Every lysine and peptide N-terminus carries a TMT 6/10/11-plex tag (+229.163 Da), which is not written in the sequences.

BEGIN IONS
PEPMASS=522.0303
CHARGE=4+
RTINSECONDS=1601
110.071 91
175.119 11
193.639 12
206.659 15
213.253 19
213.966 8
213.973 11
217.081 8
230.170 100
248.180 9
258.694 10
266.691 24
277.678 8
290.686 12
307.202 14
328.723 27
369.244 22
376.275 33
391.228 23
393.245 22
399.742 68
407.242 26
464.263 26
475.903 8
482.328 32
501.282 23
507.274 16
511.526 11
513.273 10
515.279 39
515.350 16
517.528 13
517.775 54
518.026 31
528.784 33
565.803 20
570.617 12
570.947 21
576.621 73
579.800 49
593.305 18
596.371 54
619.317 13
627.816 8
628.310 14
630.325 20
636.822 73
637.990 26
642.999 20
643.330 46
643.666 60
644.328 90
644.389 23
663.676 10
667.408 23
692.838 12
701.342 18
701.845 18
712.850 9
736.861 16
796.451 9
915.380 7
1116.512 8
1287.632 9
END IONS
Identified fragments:
y1 376.275
y2++ 266.691
y4++ 399.742
y5++ 464.263
y6++ 528.784
y7++ 593.305
y8++ 636.822
y9++ 701.342
y10++ 736.861
b1++ 193.639
b3++ 307.202
b5++ 407.242
b7++ 515.279
b8++ 579.800
b9 1287.632
b10++ 712.850
b12+++ 570.617
y2-NH3 515.350
y3-NH3 644.389
y4-NH3++ 391.228
y8-H2O++ 627.816
y8-NH3++ 628.310
b2-NH3 482.328
b3-NH3 596.371
b4-NH3 667.408
b5-NH3 796.451
parent-H2O++++ 517.528
parent-NH3++++ 517.775
int(ES) 217.081
imm H 110.071
whole tag 230.170
parent-NH3++++ isotope 518.026
b12+++ isotope 570.947
y9++ isotope 701.845
Peptide matches: {"RLNAESEEEHERK": "very high, 99%"}
Modified residues: only the fixed ones
Molecular formula: C81[13C]8H147N25[15N]2O30
Calculated monoisotopic mass: 2084.1016 Da
Precursor error: -4.6 ppm
Bonds covered: 11 of 12
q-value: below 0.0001
Precursor neutral mass: 2084.092 Da

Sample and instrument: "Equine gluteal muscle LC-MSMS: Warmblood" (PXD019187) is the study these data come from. Species of origin: Equus caballus. Conditions of this sample: strain: Warmblood; material: gluteus medius muscle; mixed groups: myofibrillar myopathy and control horses in one TMT10 set; extract: RIPA buffer protein extract, tryptic peptides. The protease here was trypsin. The mass spectrometer was Q Exactive HF.